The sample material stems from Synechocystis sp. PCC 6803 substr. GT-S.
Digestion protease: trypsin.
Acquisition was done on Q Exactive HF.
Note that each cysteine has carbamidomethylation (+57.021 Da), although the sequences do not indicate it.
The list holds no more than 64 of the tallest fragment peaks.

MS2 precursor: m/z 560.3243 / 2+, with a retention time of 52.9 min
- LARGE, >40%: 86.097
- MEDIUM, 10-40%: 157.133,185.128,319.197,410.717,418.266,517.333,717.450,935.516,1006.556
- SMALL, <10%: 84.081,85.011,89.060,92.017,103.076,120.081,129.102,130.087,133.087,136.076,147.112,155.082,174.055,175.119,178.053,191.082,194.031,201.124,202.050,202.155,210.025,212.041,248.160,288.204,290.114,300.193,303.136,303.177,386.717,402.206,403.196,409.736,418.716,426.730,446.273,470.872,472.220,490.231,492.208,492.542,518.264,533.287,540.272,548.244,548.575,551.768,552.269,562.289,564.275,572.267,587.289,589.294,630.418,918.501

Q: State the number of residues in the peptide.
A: The peptide is 10 residues long.

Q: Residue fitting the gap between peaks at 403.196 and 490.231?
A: Here the gap is 87.035, a match for serine (S) with its residue mass of 87.032.

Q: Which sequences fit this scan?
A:
1) IAW(+31.99)SIVVATK - 0.90

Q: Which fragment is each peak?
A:
147.11 y1+
248.16 y2+
319.20 y3+
418.27 y4+
517.33 y5+
630.42 y6+
717.45 y7+
935.52 y8+
1006.56 y9+
185.13 b2+
403.20 b3+
490.23 b4+
129.10 y1-H2O+
130.09 y1-NH3+
472.22 b4-H2O+
157.13 a2+
201.12 internal SI
290.11 internal AW(+31.99)
300.19 internal SIV
518.26 internal W(+31.99)SIV
84.08 imm K-NH3
86.10 imm L/I